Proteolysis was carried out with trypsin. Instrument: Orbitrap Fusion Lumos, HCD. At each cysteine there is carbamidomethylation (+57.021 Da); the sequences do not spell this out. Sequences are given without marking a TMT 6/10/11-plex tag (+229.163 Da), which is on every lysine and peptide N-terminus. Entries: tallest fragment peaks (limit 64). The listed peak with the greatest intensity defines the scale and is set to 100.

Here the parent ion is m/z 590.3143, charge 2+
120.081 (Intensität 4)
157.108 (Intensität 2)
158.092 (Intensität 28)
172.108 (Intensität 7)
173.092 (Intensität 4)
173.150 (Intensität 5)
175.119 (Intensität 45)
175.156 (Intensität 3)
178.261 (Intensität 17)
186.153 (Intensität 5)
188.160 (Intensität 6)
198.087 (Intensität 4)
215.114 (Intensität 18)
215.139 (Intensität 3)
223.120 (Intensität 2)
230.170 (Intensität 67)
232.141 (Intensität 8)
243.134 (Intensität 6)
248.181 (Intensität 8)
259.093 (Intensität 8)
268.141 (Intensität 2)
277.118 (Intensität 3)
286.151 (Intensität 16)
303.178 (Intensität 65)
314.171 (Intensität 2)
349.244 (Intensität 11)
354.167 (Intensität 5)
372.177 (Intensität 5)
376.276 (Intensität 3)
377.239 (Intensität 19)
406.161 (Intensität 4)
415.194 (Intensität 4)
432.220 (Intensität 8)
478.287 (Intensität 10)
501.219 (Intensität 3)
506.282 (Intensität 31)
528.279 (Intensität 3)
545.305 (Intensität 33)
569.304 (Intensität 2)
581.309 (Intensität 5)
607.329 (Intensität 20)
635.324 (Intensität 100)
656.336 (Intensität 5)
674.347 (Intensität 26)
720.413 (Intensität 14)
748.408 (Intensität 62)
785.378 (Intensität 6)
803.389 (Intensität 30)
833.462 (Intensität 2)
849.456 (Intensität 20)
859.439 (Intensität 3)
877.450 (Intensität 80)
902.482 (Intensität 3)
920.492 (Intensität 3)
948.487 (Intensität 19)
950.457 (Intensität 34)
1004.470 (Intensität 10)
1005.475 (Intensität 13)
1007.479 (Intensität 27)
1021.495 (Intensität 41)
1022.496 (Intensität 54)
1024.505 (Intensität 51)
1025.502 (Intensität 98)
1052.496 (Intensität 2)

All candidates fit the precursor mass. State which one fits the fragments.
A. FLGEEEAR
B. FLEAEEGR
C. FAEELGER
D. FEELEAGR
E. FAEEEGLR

D; FEELEAGR. Count the b and y ions that match: 3 for A, 5 for B, 3 for C, 13 for D and 3 for E.

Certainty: 0.99
Ions assigned: {"b3": 635.324, "b5": 877.450, "cleaved tag": 230.170, "y3": 303.178, "b4": 748.408, "y1": 175.119, "y5": 545.305, "b2": 506.282, "y7": 803.389, "y1-NH3": 158.092, "y6": 674.347, "a3": 607.329, "a5": 849.456, "b1": 377.239, "b6": 948.487, "y2-NH3": 215.114, "y3-NH3": 286.151, "a4": 720.413, "a1": 349.244, "a2": 478.287, "internal-EE": 259.093, "y4": 432.220, "y2": 232.141, "internal-EL": 243.134, "y7-H2O": 785.378, "internal-EEL": 372.177, "precursor-H2O^2": 581.309, "internal-EEL-H2O": 354.167, "y6-H2O": 656.336, "immonium F": 120.081, "y4-NH3": 415.194, "b5-H2O": 859.439, "a6": 920.492, "internal-EL-CO": 215.139, "internal-EELE": 501.219, "y5-NH3": 528.279, "y1-H2O": 157.108, "internal-LEA": 314.171}